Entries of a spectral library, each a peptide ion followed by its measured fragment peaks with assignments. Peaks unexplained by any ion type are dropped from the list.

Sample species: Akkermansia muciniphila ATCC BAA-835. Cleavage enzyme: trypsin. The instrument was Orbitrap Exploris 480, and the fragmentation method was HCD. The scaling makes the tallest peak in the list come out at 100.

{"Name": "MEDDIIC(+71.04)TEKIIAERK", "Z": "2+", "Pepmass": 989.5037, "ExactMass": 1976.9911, "ms2": [[104.053, 7, "imm. M"], [129.102, 19, "y(1)-H2O"], [233.095, 9, "a(2)"], [261.090, 17, "b(2)"], [303.214, 15, "y(2)"], [344.146, 9, "DDI internal"], [360.104, 9, "EDD internal"], [376.118, 11, "b(3)"], [432.255, 8, "y(3)"], [457.229, 3, "DDII internal"], [491.144, 73, "b(4)"], [503.294, 33, "y(4)"], [576.233, 37, "a(5)"], [586.221, 5, "b(5)-H2O"], [604.228, 49, "b(5)"], [616.378, 31, "y(5)"], [631.353, 19, "y(10)^2"], [687.892, 25, "y(11)^2"], [689.318, 8, "a(6)"], [717.309, 16, "b(6)"], [729.463, 24, "y(6)"], [744.436, 21, "y(12)^2"], [801.947, 24, "y(13)^2"], [850.946, 4, "y(14)-NH3^2"], [857.561, 20, "y(7)"], [859.458, 22, "y(14)^2"], [891.363, 5, "b(7)"], [916.452, 10, "b(15)^2"], [923.986, 11, "y(15)^2"], [980.500, 27, "parent-H2O^2"], [980.998, 44, "parent-NH3^2"], [986.603, 22, "y(8)"], [1087.648, 44, "y(9)"], [1261.695, 100, "y(10)"], [1362.632, 11, "b(11)"], [1363.632, 11, "b(11) iso1"], [1374.781, 54, "y(11)"], [1475.716, 8, "b(12)"], [1487.862, 6, "y(12)"]]}
How sure: probable, 90%

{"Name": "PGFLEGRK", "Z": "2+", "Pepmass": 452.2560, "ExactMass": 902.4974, "ms2": [[120.081, 11, "imm. F"], [127.086, 10, "a(2)"], [129.102, 3, "y(1)-H2O"], [147.113, 2, "y(1)"], [155.081, 42, "b(2)"], [177.102, 2, "GF-CO internal"], [205.097, 1, "GF internal"], [233.165, 3, "FL-CO internal"], [261.161, 1, "FL internal"], [274.155, 3, "a(3)"], [301.685, 2, "y(5)^2"], [302.150, 24, "b(3)"], [360.235, 17, "y(3)"], [375.219, 8, "y(6)^2"], [379.203, 2, "b(7)^2"], [387.238, 6, "a(4)"], [403.729, 12, "y(7)^2"], [415.234, 3, "b(4)"], [443.251, 5, "parent-H2O^2"], [443.746, 4, "parent-NH3^2"], [456.255, 1, "LEGR internal"], [471.268, 2, "y(4)-H2O"], [472.253, 2, "y(4)-NH3"], [489.278, 34, "y(4)"], [516.280, 1, "a(5)"], [544.276, 2, "b(5)"], [584.349, 1, "y(5)-H2O"], [585.336, 2, "y(5)-NH3"], [602.362, 42, "y(5)"], [729.403, 1, "a(7)"], [731.422, 1, "y(6)-H2O"], [732.405, 2, "y(6)-NH3"], [749.430, 39, "y(6)"], [757.399, 4, "b(7)"], [788.440, 3, "y(7)-H2O"], [789.427, 6, "y(7)-NH3"], [806.451, 100, "y(7)"]]}
How sure: secure, 99%